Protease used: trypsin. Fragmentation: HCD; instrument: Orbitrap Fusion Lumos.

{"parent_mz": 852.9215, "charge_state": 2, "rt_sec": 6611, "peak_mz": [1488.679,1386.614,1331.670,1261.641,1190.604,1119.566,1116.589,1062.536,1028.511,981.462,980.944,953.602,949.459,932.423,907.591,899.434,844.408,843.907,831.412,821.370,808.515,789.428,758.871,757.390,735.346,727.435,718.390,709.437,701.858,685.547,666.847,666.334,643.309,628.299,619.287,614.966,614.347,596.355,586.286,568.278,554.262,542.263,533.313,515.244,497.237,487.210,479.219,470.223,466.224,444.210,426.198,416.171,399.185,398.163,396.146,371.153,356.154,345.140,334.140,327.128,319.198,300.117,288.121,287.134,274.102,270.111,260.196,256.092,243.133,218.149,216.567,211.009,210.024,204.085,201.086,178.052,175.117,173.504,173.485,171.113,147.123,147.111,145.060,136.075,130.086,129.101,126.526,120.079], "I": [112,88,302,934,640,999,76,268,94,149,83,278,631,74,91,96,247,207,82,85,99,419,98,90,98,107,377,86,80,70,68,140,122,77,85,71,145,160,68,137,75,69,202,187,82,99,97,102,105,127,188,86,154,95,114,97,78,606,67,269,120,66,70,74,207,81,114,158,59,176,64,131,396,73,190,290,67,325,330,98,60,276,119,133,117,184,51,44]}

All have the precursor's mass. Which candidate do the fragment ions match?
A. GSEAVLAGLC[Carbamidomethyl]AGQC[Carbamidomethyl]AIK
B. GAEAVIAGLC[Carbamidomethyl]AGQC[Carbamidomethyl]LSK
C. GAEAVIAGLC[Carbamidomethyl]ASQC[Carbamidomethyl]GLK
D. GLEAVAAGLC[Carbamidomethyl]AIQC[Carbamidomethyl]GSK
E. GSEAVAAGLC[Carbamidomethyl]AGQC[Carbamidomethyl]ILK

E

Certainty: 99%
Explained peaks:
129.101 y1-H2O
130.086 y1-NH3
145.060 b2
147.111 y1
171.113 int(AV)
201.086 int(EA)
256.092 b3-H2O
260.196 y2
274.102 b3
288.121 int(SEA)
327.128 b4-H2O
345.140 b4
426.198 b5-H2O
444.210 b5
497.237 b6-H2O
515.244 b6
533.313 y4
568.278 b7-H2O
586.286 b7
643.309 b8
718.390 y6
789.428 y7
843.907 parent-H2O++
844.408 parent-NH3++
932.423 y8-NH3
949.459 y8
1062.536 y9
1119.566 y10
1190.604 y11
1261.641 y12